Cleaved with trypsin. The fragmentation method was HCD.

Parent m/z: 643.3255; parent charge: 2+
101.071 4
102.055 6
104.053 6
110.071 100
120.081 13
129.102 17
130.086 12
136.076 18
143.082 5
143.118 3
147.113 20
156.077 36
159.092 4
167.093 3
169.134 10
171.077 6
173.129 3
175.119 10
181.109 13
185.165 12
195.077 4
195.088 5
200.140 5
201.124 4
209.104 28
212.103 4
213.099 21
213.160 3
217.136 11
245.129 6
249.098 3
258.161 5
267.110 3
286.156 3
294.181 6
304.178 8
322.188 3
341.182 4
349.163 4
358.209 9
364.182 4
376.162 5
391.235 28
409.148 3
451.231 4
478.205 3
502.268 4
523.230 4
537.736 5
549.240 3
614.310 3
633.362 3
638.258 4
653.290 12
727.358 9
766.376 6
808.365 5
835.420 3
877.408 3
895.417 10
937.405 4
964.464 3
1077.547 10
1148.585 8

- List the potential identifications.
  1. HALESDIEPFK (confident, 99%)

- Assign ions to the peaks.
  immonium E	102.06
immonium H	110.07
immonium F	120.08
y1-18	129.10
y1-17	130.09
y1	147.11
a2	181.11
b2	209.10
PF-28 internal	217.14
PF internal	245.13
y2	294.18
b3-18	304.18
b3	322.19
y3	391.24
b4	451.23
y4-18	502.27
y5	633.36
b6	653.29
b7	766.38
y7	835.42
b8-18	877.41
b8	895.42
y8	964.46
y9	1077.55
y10	1148.59

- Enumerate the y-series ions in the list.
  y1, y2, y3, y5, y7, y8, y9 and y10.

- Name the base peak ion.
  m/z 110.071 is labelled immonium H, which refers to the immonium ion of histidine.

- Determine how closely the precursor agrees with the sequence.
  The calculated m/z comes out at 643.3248, for an error of +1.1 ppm.

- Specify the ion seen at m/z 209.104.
  m/z 209.104: b2, the first 2 residues (HA), charge 1+.